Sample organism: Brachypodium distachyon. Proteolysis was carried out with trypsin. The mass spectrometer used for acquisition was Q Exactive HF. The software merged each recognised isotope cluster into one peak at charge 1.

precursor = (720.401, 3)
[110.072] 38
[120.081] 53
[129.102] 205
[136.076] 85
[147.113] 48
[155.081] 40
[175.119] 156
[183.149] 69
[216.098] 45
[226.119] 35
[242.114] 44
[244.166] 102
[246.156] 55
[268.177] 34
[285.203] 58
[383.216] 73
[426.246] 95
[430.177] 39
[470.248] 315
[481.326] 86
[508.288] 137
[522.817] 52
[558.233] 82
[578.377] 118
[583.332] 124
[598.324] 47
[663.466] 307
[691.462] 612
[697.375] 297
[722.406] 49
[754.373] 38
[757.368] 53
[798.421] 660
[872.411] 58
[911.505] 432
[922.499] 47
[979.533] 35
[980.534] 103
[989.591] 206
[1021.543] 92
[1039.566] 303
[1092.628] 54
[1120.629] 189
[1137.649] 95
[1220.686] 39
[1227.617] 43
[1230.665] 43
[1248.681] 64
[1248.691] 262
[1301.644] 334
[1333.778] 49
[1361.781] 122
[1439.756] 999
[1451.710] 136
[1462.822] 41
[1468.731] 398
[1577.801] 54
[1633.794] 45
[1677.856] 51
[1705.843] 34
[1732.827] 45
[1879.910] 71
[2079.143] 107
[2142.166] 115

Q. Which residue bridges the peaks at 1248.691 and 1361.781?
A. Spacing 113.090 -> leucine or isoleucine (L/I), residue mass 113.084.

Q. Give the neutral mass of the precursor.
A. Neutral mass: 2158.181 Da; formula: (m/z − 1.00728) × 3.

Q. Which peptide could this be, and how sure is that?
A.
1) KRPVPIPGSGMQLTNISHAR | near certain, 99%

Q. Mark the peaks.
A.
* 798.421 = y7
* 691.462 = b6
* 911.505 = y8
* 1468.731 = y14
* 470.248 = y4
* 663.466 = a6
* 1039.566 = y9
* 697.375 = y6
* 1248.691 = b12
* 989.591 = b10
* 1120.629 = b11
* 175.119 = y1
* 1451.710 = y14-NH3
* 583.332 = y5
* 1361.781 = b13
* 578.377 = b5
* 481.326 = b4
* 558.233 = internal PGSGMQ
* 383.216 = y3
* 285.203 = b2
* 246.156 = y2
* 1092.628 = a11
* 1333.778 = a13
* 216.098 = internal TN
* 242.114 = internal PGS
* 1227.617 = y11
* 1462.822 = b14
* 155.081 = internal PG
* 430.177 = internal PGSGM
* 110.072 = H immonium
* 268.177 = b2-NH3

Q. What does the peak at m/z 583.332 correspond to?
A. The signal at m/z 583.332 corresponds to y5, namely the last 5 residues (ISHAR), charge 1+.

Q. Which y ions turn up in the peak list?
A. y1, y2, y3, y4, y5, y6, y7, y8, y9, y11 and y14.

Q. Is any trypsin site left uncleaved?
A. 1; cleavage was missed after K1.